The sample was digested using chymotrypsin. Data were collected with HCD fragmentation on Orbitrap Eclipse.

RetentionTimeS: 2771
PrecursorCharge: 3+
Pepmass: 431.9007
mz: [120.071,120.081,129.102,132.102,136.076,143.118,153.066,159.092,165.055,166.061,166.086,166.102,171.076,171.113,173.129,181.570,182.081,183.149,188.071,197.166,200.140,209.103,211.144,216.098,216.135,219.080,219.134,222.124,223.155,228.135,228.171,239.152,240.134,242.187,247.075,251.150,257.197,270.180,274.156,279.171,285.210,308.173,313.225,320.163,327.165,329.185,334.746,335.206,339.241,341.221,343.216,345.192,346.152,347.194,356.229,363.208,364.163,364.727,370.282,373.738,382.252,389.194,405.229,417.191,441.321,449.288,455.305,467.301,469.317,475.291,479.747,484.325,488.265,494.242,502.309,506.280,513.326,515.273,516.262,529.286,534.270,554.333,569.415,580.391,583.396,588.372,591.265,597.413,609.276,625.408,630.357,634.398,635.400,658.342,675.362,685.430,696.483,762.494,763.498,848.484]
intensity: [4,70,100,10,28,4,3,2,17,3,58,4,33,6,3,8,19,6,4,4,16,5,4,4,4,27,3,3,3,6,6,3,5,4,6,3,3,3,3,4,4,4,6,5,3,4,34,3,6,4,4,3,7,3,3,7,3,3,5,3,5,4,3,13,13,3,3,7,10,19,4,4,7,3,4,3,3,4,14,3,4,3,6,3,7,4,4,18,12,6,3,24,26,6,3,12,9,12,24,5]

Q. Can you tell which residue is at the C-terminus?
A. Leucine or isoleucine, symbol L/I.

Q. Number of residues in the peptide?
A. 11 residues in total.

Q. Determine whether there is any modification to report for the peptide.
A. No, nothing to report.

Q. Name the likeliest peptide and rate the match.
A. DMAKYPIKQSL 0.99

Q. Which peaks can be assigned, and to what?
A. y1 = 132.102, Y immonium = 136.076, a2 = 219.080, y2 = 219.134, b2 = 247.075, y3-H2O = 329.185, y6++ = 343.216, y3 = 347.194, y4 = 475.291, b9-H2O++ = 529.286, y5 = 588.372, b5-H2O = 591.265, b5 = 609.276, y6 = 685.430, y7 = 848.484